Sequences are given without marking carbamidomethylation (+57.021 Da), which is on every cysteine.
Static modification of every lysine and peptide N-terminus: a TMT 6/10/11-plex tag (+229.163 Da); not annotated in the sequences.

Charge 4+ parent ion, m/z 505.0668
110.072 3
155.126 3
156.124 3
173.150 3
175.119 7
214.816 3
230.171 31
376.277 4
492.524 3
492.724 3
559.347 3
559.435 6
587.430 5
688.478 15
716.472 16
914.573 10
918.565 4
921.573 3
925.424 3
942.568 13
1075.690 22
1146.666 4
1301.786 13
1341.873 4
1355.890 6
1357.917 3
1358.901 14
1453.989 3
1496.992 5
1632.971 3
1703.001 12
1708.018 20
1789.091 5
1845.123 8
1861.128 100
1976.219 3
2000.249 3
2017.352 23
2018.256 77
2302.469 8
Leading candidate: KEPEPKGSTK - 0.90
Molecular formula: C79[13C]16H161N17[15N]4O25
Precursor mass error: -0.5 ppm
Intensity explained: 28%
Backbone bonds with an ion: 4 of 9
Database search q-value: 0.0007
Stretches of unproven order: P3-E4, P5-T9
Peak labels:
y_1	376.277
y_6	1075.690
y_8	1301.786
b_1	587.430
b_2	716.472
b_4	942.568
a_1	559.435
a_2	688.478
a_4	914.573
cleaved tag	230.171

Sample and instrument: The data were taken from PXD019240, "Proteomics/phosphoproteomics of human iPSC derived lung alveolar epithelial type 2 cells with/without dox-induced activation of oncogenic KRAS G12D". Taxon: Homo sapiens. Digest: trypsin. What were the spectra measured on? Q Exactive HF-X. Fragment peaks have been charge-reduced to 1+ wherever their charge could be determined.